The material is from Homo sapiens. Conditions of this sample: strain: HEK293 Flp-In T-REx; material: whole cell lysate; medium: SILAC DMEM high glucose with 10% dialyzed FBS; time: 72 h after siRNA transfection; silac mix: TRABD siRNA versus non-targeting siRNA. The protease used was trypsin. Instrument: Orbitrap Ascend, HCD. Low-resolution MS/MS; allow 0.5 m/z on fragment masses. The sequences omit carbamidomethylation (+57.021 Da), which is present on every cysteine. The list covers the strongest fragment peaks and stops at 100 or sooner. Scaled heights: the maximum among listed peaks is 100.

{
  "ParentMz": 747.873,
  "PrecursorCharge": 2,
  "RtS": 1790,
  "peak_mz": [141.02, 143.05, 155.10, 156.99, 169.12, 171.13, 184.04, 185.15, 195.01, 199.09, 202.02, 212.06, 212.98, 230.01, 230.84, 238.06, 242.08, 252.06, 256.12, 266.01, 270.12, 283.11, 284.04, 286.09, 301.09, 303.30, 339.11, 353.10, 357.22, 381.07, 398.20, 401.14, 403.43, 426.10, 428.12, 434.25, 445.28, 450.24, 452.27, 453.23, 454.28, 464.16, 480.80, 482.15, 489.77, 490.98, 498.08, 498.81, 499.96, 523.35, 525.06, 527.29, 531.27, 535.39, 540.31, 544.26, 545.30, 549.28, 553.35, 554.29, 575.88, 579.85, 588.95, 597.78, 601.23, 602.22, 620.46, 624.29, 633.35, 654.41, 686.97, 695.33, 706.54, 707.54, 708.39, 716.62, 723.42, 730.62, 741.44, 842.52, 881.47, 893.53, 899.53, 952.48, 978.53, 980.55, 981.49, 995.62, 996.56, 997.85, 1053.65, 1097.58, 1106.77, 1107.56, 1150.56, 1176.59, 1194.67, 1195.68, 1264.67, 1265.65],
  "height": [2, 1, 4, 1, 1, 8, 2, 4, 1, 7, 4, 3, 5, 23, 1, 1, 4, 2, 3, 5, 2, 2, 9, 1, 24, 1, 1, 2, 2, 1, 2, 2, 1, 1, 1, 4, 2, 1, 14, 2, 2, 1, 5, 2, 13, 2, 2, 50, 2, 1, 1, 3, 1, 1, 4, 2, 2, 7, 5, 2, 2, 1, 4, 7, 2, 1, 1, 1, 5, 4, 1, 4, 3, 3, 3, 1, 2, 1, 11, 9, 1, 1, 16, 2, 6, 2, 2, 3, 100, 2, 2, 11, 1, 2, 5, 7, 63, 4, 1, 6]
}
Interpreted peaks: 996.56 is y10 | 1194.67 is y12 | 498.81 is y10^2 | 301.09 is b3 | 230.01 is b2 | 899.53 is y9 | 452.27 is y4 | 489.77 is y10-18^2 | 741.44 is y7 | 1097.58 is y11 | 284.04 is b3-17 | 842.52 is y8 | 549.28 is y11^2 | 1176.59 is y12-18 | 978.53 is y10-18 | 1265.65 is y13 | 553.35 is y5 | 633.35 is y13^2 | 212.98 is b2-17 | 434.25 is y4-18 | 202.02 is a2 | 654.41 is y6 | 1195.68 is y12 13C | 185.15 is y1 | 212.06 is b2-18 | 283.11 is b3-18 | 453.23 is y4 13C | 554.29 is y5 13C
Proposed peptide: NDAPTPGTSTTPGLR(+10) (99%)
PTMs: a heavy SILAC label on R15
Intensity explained: 72%
Bonds covered: 11 of 14
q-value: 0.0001
Protein's organism: Homo sapiens
Observed mass: 1493.731 Da
Residues whose order the peaks leave open: N1-D2, P12-L14